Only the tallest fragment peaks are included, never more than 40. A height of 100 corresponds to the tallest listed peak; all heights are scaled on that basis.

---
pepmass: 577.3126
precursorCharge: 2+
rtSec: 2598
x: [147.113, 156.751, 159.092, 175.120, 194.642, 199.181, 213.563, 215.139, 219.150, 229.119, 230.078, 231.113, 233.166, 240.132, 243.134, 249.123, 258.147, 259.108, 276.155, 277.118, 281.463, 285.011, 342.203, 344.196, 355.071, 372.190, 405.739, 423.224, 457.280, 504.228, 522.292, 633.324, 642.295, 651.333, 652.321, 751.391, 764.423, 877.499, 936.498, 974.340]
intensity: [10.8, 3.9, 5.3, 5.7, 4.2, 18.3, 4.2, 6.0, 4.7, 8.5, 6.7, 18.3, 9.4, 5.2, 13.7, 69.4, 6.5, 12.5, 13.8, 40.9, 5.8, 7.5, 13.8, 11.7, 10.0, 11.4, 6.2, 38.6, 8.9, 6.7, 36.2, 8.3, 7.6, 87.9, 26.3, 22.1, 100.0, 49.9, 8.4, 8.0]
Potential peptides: {"EFIIEVFEK": "99%"}
Calculated monoisotopic mass: 1152.6067 Da
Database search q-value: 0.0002
Measured neutral mass: 1152.611 Da
Order not fixed by the main ion series: E1-F2
What each peak is:
- 147.113: y1
- 215.139: IE-CO internal
- 229.119: EV internal
- 243.134: IE internal
- 249.123: a2
- 258.147: y2-H2O
- 259.108: b2-H2O
- 276.155: y2
- 277.118: b2
- 342.203: IEV internal
- 372.190: b3-H2O
- 423.224: y3
- 522.292: y4
- 633.324: y5-H2O
- 651.333: y5
- 764.423: y6
- 877.499: y7

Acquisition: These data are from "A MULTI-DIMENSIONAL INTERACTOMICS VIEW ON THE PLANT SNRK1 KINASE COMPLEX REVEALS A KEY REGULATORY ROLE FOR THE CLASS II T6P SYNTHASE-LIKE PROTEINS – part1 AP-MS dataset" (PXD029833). organism=Arabidopsis thaliana. The proteins were cleaved with trypsin.